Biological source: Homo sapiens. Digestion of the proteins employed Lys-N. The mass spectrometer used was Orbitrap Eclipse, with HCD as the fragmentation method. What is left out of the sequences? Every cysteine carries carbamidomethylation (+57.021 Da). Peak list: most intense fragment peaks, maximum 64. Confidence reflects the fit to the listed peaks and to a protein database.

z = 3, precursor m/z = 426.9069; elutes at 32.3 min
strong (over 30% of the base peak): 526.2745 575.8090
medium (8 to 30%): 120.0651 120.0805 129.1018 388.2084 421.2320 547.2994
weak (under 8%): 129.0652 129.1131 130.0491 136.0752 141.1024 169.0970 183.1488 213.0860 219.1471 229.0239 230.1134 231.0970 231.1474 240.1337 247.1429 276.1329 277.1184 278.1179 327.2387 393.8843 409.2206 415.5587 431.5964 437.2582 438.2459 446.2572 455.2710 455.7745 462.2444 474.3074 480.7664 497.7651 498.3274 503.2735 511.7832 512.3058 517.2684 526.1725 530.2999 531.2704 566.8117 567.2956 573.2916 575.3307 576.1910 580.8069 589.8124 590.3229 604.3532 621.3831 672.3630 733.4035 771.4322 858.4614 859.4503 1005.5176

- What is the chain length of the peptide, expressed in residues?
  Peptide length = 11 residues.

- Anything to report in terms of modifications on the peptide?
  None.

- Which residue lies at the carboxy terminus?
  The residue is valine (V).

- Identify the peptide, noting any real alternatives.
  1) KGAFSVVRRCV [confident]

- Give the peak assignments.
  y2 (278.1179) | y7^2 (438.2459) | y8^2 (511.7832) | y9^2 (547.2994) | y10^2 (575.8090) | b6 (590.3229) | y4-17 (573.2916) | y6-17 (771.4322) | y7-17 (858.4614) | y8-17 (1005.5176) | y8-17^2 (503.2735) | y10-18^2 (566.8117) | y10-17^2 (567.2956) | b2-17 (169.0970) | b3-17 (240.1337) | b3-18^2 (120.0805) | b7-17 (672.3630) | precursor-17^3 (421.2320) | internal-GA (129.0652) | internal-GAF (276.1329) | imm R (129.1131)

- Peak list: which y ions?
  y2, y7, y8, y9 and y10.